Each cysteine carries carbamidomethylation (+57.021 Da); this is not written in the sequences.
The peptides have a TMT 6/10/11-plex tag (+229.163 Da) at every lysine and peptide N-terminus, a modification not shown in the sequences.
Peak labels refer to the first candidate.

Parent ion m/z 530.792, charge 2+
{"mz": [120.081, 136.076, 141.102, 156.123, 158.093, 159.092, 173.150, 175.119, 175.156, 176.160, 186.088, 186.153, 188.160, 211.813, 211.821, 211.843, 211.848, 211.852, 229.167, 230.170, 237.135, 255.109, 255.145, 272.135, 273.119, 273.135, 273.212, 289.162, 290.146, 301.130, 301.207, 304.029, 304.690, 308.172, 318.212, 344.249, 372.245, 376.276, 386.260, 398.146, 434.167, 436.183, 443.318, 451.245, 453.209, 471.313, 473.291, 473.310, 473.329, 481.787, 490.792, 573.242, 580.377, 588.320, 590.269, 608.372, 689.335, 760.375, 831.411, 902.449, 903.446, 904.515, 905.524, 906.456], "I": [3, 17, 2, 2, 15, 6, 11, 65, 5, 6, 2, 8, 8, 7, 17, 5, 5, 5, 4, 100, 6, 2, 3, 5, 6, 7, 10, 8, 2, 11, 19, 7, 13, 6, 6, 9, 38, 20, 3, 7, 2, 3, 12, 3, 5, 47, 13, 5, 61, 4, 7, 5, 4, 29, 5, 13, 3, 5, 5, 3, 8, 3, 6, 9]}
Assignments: y1 = 175.119, y2 = 290.146, y3 = 453.209, y4 = 590.269, y5 = 689.335, y6 = 760.375, b1 = 301.207, b2 = 372.245, b3 = 471.313, b4 = 608.372, b4(2+) = 304.690, y1-NH3 = 158.093, y2-H2O = 272.135, y2-NH3 = 273.119, y3-NH3 = 436.183, y4-NH3 = 573.242, a1 = 273.212, a2 = 344.249, a3 = 443.318, a4 = 580.377, int. AVH = 308.172, Imm-Y = 136.076, whole tag = 230.170
Match: AAVHYDR
Conf.: secure, 99%
Formula: C44[13C]4H74N13[15N]O13
Matched intensity: 55%
Bonds covered: 6 of 6
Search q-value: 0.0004
Source protein: THO complex subunit 4 (Alyref, O08583)
Location: 134-140
Organism: Mus musculus

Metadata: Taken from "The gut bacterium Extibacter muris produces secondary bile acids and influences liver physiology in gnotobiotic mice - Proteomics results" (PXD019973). organism=Mus musculus. Sample details: material: liver. Enzyme used for proteolysis: trypsin. Note that the instrument was Q Exactive HF.